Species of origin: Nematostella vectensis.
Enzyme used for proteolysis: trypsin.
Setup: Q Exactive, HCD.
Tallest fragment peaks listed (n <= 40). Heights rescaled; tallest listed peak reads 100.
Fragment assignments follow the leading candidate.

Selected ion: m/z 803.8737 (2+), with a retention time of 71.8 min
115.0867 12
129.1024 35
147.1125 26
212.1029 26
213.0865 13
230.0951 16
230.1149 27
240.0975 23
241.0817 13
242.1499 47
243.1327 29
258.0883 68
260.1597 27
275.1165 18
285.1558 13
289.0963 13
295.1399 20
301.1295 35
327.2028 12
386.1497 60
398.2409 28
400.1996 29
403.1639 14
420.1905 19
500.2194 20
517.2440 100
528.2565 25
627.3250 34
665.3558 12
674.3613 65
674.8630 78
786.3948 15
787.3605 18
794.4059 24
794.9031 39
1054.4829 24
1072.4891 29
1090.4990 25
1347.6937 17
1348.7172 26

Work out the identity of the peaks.
- 260.16: y2
- 420.19: y3
- 517.24: y4
- 301.13: b2
- 400.20: b3
- 528.26: b4
- 627.33: b5
- 787.36: b6
- 1090.50: b9
- 242.15: y2-H2O
- 243.13: y2-NH3
- 403.16: y3-NH3
- 500.22: y4-NH3
- 1072.49: b9-H2O
- 327.20: internal-VQV
- 386.15: internal-PC(+57.02)Q

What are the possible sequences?
#1 YHVQVC(+57.02)TTTPC(+57.02)QL (0.99)

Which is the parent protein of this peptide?
NADH dehydrogenase [ubiquinone] flavoprotein 2, mitochondrial (NEMVEDRAFT_v1g90754, A7RRK0), residues 107 to 119.

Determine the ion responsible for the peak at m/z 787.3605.
The m/z 787.3605 peak is b6, meaning the first 6 residues (YHVQVC), charge 1+.

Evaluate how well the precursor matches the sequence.
From the calculated m/z, 803.8713, an error of +3.0 ppm follows.